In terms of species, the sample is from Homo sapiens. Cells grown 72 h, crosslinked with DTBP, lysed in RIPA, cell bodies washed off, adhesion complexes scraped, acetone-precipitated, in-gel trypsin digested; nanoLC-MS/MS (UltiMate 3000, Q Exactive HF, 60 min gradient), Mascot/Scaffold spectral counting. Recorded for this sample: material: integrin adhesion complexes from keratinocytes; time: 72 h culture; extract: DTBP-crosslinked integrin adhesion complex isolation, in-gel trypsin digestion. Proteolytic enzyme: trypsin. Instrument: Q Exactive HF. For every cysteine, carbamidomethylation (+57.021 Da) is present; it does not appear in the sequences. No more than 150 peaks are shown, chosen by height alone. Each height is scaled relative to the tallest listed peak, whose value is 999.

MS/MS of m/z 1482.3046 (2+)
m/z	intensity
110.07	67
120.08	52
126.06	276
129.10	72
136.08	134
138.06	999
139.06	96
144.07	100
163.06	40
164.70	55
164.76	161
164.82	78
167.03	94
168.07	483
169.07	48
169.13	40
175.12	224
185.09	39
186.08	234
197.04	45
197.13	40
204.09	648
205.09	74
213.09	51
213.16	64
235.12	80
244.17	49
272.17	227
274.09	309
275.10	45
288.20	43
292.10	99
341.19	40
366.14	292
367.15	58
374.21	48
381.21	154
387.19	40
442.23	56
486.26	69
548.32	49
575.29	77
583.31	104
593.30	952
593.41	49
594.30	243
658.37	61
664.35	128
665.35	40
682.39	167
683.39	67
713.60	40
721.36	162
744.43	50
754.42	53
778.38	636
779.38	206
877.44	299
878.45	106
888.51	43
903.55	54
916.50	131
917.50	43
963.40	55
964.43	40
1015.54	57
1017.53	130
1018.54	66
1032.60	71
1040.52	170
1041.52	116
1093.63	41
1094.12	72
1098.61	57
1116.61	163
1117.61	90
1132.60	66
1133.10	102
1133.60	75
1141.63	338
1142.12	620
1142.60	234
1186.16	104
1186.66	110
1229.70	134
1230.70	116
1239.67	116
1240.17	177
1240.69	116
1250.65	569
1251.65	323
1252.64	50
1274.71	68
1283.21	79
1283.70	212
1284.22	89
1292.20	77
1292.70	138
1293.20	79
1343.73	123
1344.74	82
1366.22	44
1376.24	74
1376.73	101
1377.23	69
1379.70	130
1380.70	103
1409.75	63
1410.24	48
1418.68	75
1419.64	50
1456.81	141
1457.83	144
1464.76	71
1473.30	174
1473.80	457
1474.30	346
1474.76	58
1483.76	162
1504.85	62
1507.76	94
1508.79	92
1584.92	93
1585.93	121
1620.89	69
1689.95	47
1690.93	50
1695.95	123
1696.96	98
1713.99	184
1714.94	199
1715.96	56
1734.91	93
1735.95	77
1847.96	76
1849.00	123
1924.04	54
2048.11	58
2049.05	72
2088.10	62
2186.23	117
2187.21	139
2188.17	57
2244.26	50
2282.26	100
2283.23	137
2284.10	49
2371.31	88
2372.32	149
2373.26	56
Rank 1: VLGESPVPHTVLNLKEPLYVGGAPDFSK (confidence 99%)
PTMs: none
Molecular formula: C137H215N33O40
Monoisotopic mass: 2962.5804 Da
Matched intensity: 60%
Cleavages seen: 20 of 27
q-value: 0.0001
Protein: Isoform 6 of Agrin (AGRN, O00468-6)
Species: Homo sapiens
Marked peaks: 110.07: imm(H); 120.08: imm(F); 129.10: y1-H2O; 136.08: imm(Y); 169.13: int. PV-CO; 185.09: int. SP; 197.13: int. PV; 213.09: int. PD; 213.16: b2; 235.12: int. PH; 374.21: int. PLY; 381.21: y3; 387.19: int. LGES; 486.26: b5; 548.32: int. PHTVL; 575.29: y5-H2O; 583.31: b6; 593.30: y5; 594.30: y5 iso1; 664.35: y6; 665.35: y6 iso1; 682.39: b7; 683.39: b7 iso1; 721.36: y7; 778.38: y8; 779.38: y8 iso1; 877.44: y9; 878.45: y9 iso1; 916.50: b9; 917.50: b9 iso1; 1015.54: y19-H2O++; 1017.53: b10; 1018.54: b10 iso1; 1040.52: y10; 1041.52: y10 iso1; 1093.63: b20++; 1098.61: b11-H2O; 1116.61: b11; 1117.61: b11 iso1; 1132.60: y21-H2O++; 1133.10: y21-NH3++; 1133.60: y21-NH3++ iso1; 1141.63: y21++; 1142.12: b22-NH3++; 1186.16: b23++; 1186.66: b23++ iso1; 1229.70: b12; 1230.70: b12 iso1; 1239.67: y23++; 1240.17: y23++ iso1; 1250.65: y12; 1251.65: y12 iso1; 1283.21: y24++; 1283.70: b25-NH3++; 1292.20: b25++; 1292.70: b25++ iso1; 1293.20: b25++ iso2; 1343.73: b13; 1344.74: b13 iso1; 1376.24: y26++; 1376.73: y26++ iso1; 1377.23: y26++ iso2; 1379.70: y13; 1380.70: y13 iso1; 1456.81: b14; 1473.30: precursor-H2O++; 1473.80: precursor-NH3++; 1474.30: precursor-NH3++ iso1; 1507.76: y14; 1584.92: b15; 1585.93: b15 iso1; 1620.89: y15; 1695.95: b16-H2O; 1696.96: b16-H2O iso1; 1713.99: b16; 1734.91: y16; 1847.96: y17; 2048.11: y19; 2186.23: b20; 2282.26: y21; 2283.23: b22-NH3; 2371.31: b23; 2372.32: b23 iso1